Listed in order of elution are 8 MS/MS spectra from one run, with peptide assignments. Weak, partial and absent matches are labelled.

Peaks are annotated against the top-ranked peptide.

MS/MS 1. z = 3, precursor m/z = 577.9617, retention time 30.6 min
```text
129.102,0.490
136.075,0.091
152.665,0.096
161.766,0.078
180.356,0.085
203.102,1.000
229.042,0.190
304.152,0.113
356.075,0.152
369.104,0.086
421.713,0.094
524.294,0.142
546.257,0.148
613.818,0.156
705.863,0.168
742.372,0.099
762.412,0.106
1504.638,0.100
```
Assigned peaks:
m/z 203.102: y2
m/z 304.152: y3
m/z 546.257: b5
m/z 742.372: b7
m/z 613.818: b12²⁺
m/z 705.863: b14-H2O²⁺
Candidates, best first:
1. KAD[Carbamidomethyl]SSPVKAGVETTTPS (prob. 30%)
2. [Carbamidomethyl]-KADSSPVKAGVETTTPS (prob. 5%)
Localization is not certain.

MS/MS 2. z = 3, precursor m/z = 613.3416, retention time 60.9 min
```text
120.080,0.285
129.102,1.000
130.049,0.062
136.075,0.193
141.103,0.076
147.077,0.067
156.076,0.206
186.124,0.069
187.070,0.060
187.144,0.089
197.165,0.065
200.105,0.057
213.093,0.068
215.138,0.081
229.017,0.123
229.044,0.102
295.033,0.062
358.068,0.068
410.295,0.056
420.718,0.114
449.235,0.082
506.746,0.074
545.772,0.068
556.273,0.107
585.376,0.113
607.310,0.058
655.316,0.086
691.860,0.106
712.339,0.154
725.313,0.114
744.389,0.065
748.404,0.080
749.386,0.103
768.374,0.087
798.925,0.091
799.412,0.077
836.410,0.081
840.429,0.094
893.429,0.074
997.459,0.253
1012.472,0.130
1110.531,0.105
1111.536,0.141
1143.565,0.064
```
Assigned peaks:
m/z 156.076: y1
m/z 655.316: y7
m/z 840.429: y9
m/z 420.718: y9²⁺
m/z 1012.472: y10
m/z 506.746: y10²⁺
m/z 1111.536: y11
m/z 556.273: y11²⁺
m/z 691.860: y14²⁺
m/z 748.404: y15²⁺
m/z 798.925: y16²⁺
Candidates, best first:
1. KLTLSALVD[Carbamidomethyl]GKSINAGGH (prob. 50%)
2. KLTLSALVDGK[Carbamidomethyl]SINAGGH (prob. 20%)
Localization is not certain.

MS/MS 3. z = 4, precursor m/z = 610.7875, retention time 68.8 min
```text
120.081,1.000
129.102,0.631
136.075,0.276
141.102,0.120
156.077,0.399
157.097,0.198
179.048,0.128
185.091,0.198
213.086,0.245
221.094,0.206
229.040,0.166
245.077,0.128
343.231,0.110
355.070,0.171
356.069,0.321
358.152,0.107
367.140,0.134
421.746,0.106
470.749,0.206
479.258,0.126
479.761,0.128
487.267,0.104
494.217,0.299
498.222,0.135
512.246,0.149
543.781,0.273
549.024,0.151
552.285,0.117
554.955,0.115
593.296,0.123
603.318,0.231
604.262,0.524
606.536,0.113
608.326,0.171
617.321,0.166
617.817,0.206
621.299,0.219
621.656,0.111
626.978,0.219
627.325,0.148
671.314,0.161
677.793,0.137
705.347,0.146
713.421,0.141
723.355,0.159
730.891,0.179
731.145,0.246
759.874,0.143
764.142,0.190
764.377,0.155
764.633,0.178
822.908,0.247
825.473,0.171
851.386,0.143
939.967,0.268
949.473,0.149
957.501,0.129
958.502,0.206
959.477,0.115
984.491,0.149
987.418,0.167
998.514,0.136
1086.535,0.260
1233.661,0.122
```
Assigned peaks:
m/z 221.094: y2
m/z 358.152: y3
m/z 498.222: y9²⁺
m/z 604.262: y11²⁺
m/z 677.793: y12²⁺
m/z 421.746: b7²⁺
m/z 957.501: b8
m/z 479.258: b8²⁺
m/z 543.781: b9²⁺
m/z 617.321: b10²⁺
m/z 723.355: b12²⁺
m/z 984.491: b17²⁺
m/z 825.473: b7-NH3
m/z 470.749: b8-NH3²⁺
m/z 606.536: p-NH3⁴⁺
m/z 621.299: int. PDLSAH
m/z 120.081: imm. F
m/z 479.761: b8²⁺ isotope
m/z 617.817: b10²⁺ isotope
Candidates, best first:
1. KLRFPAEDEFPDLSAHNN[Deamidated]HMA (prob. 50%)
2. KLRFPAEDEFPDLSAHN[Deamidated]NHMA (prob. 35%)
Localization is not certain.
From protein: Creatine kinase B-type (CKB, P12277); Protein's organism: Homo sapiens

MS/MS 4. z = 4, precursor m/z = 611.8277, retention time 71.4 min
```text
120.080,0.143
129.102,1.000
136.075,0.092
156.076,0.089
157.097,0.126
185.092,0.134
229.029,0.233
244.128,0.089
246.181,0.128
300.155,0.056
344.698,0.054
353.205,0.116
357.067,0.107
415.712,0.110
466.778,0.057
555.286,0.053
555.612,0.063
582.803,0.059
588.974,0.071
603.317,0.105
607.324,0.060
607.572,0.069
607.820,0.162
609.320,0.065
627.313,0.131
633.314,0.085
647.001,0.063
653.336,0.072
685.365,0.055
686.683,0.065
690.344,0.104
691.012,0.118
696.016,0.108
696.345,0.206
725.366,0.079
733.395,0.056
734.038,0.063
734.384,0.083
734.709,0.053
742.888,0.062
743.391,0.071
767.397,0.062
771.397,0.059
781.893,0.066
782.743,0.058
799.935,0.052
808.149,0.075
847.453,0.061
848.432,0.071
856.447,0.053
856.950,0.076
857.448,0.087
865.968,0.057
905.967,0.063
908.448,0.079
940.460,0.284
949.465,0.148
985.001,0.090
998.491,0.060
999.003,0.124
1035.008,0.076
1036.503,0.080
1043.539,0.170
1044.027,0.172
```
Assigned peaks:
m/z 246.181: y2
m/z 685.365: y11²⁺
m/z 742.888: y12²⁺
m/z 856.447: y14²⁺
m/z 734.384: y18³⁺
m/z 244.128: b2
m/z 733.395: b6
m/z 847.453: b7
m/z 865.968: b14²⁺
m/z 1043.539: b17²⁺
m/z 696.016: b17³⁺
m/z 415.712: b7-NH3²⁺
m/z 856.950: b14-H2O²⁺
m/z 857.448: b14-NH3²⁺
m/z 905.967: b15-NH3²⁺
m/z 1035.008: b17-NH3²⁺
m/z 607.324: p-H2O⁴⁺
m/z 607.572: p-NH3⁴⁺
m/z 120.080: imm. F
m/z 607.820: p-NH3⁴⁺ isotope
m/z 696.345: b17³⁺ isotope
m/z 743.391: y12²⁺ isotope
Candidates, best first:
1. KDRFSVNLDVKH[Carbamidomethyl]FSPEELKV (prob. 10%)
2. KDRFSVNLDVKHFSPEE[Carbamidomethyl]LKV (prob. 5%)
3. KDRFSVNLDVKHFSPE[Carbamidomethyl]ELKV (prob. 5%)
4. KDRFSVNLD[Carbamidomethyl]VKHFSPEELKV (prob. 5%)
Localization is not certain.

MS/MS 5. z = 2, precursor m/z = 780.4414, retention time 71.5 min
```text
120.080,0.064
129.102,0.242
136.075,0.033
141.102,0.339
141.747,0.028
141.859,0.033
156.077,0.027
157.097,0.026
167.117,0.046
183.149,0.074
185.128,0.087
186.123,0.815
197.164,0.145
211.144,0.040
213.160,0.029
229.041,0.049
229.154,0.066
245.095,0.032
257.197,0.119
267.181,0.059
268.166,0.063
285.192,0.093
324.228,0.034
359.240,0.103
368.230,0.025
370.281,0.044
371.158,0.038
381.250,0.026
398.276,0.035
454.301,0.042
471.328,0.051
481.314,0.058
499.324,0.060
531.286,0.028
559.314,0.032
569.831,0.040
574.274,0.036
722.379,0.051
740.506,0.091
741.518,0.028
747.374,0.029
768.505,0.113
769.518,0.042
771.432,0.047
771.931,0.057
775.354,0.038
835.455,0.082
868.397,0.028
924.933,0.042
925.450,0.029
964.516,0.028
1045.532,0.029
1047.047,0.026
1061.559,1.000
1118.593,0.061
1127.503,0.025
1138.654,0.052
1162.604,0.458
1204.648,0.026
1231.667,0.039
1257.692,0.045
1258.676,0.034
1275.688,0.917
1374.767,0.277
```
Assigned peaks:
m/z 359.240: y3
m/z 559.314: y5
m/z 722.379: y6
m/z 835.455: y7
m/z 964.516: y8
m/z 1061.559: y9
m/z 531.286: y9²⁺
m/z 1162.604: y10
m/z 1275.688: y11
m/z 1374.767: y12
m/z 186.123: b1
m/z 285.192: b2
m/z 398.276: b3
m/z 499.324: b4
m/z 1257.692: y11-H2O
m/z 1258.676: y11-NH3
m/z 267.181: b2-H2O
m/z 268.166: b2-NH3
m/z 381.250: b3-NH3
m/z 481.314: b4-H2O
m/z 257.197: a2
m/z 370.281: a3
m/z 471.328: a4
m/z 771.432: p-H2O²⁺
m/z 771.931: p-NH3²⁺
m/z 213.160: int. VL
m/z 136.075: imm. Y
Candidates, best first:
1. [Carbamidomethyl]-KVLTPELYAELRA (prob. 55%)
2. K[Carbamidomethyl]VLTPELYAELRA (prob. 30%)
Localization is not certain.
From protein: Creatine kinase B-type (CKB, P12277); Protein's organism: Homo sapiens

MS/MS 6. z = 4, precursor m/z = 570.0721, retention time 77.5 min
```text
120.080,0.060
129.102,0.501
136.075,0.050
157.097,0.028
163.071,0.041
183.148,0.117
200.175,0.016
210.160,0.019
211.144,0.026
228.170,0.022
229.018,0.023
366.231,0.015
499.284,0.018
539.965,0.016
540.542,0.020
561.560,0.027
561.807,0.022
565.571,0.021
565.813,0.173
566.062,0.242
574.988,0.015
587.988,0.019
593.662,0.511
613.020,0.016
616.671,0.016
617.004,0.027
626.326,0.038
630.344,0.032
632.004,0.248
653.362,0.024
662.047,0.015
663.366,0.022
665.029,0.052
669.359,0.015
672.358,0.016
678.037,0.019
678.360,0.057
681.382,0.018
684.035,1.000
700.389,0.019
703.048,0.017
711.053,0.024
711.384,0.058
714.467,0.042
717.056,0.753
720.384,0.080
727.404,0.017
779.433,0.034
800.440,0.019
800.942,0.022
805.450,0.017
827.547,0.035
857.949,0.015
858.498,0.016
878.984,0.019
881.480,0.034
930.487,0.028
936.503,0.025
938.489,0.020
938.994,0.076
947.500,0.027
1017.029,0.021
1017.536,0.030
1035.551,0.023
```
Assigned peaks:
m/z 163.071: y2
m/z 1035.551: y10
m/z 681.382: y13²⁺
m/z 593.662: y17³⁺
m/z 947.500: y18²⁺
m/z 632.004: y18³⁺
m/z 665.029: y19³⁺
m/z 684.035: y20³⁺
m/z 717.056: y21³⁺
m/z 228.170: b2
m/z 499.284: b5
m/z 1017.536: y10-H2O
m/z 779.433: y15-NH3²⁺
m/z 881.480: y17-NH3²⁺
m/z 938.489: y18-H2O²⁺
m/z 938.994: y18-NH3²⁺
m/z 1017.029: y20-NH3²⁺
m/z 210.160: b2-H2O
m/z 211.144: b2-NH3
m/z 200.175: a2
m/z 565.571: p-H2O⁴⁺
m/z 565.813: p-NH3⁴⁺
m/z 129.102: int. VG-CO
m/z 157.097: int. VG
m/z 120.080: imm. F
m/z 566.062: p-NH3⁴⁺ isotope
Candidates, best first:
1. KVGVN[Deamidated]GFGRIGRLVTRAAFNSG (prob. 75%)
2. KVGVNGFGRIGRLVTRAAFNSG via the M+1 peak (prob. 15%)
Deamidation and a 13C precursor both add about 1 Da.
From protein: Glyceraldehyde-3-phosphate dehydrogenase (GAPDH, P04406); Protein's organism: Homo sapiens

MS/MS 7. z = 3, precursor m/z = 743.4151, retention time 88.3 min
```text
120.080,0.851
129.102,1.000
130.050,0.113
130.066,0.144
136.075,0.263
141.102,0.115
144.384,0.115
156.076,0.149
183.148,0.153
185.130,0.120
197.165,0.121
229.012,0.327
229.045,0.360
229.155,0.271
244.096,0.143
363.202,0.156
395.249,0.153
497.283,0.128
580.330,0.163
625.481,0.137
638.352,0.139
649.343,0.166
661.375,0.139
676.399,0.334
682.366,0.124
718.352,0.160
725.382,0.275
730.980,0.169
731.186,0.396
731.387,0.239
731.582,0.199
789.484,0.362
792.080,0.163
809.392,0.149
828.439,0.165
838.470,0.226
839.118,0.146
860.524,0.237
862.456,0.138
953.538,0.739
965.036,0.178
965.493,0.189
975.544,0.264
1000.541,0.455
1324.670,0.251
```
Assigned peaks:
m/z 229.155: y2
m/z 953.538: y9
m/z 363.202: b3
m/z 676.399: b6
m/z 789.484: b7
m/z 395.249: b7²⁺
m/z 860.524: b8
m/z 975.544: b9
m/z 638.352: b12²⁺
m/z 965.036: b18²⁺
m/z 1000.541: b19²⁺
m/z 838.470: y8-H2O
m/z 136.075: imm. Y
Candidates, best first:
1. KAYLTVLADQATPTN[Deamidated]RLAALP (prob. 80%)

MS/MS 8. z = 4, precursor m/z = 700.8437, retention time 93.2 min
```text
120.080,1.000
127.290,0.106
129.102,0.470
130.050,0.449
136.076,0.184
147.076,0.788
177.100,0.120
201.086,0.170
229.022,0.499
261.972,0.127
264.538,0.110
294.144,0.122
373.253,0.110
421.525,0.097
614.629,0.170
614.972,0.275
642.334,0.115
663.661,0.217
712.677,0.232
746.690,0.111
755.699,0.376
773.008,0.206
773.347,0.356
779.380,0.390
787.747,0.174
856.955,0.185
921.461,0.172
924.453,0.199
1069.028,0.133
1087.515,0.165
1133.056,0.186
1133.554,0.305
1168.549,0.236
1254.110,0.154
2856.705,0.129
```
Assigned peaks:
m/z 147.076: y1
m/z 294.144: y2
m/z 1087.515: y9
m/z 921.461: b15²⁺
m/z 614.629: b15³⁺
m/z 663.661: b16³⁺
m/z 712.677: b17³⁺
m/z 1133.056: b18²⁺
m/z 755.699: b18³⁺
m/z 1168.549: b19²⁺
m/z 779.380: b19³⁺
m/z 130.050: y1-NH3
m/z 201.086: int. EA
m/z 120.080: imm. F
m/z 1133.554: b18²⁺ isotope
Candidates, best first:
1. KVFQERINC[Carbamidomethyl]LEGTHEFFEAIGFQ via the M+1 peak (prob. 90%)
Modified residues: carbamidomethylation on C9; Monoisotopic mass: 2798.3486 Da; From protein: UBX domain-containing protein 6 (UBXN6, Q9BZV1); Protein's organism: Homo sapiens

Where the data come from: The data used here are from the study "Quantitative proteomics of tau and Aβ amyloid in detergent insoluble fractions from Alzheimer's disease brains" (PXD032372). Source species: Homo sapiens. Sample conditions: material: frontal cortex; clinical group: Alzheimer's disease. Proteolysis: Lys-N. How were the spectra acquired? On Orbitrap Eclipse, using HCD.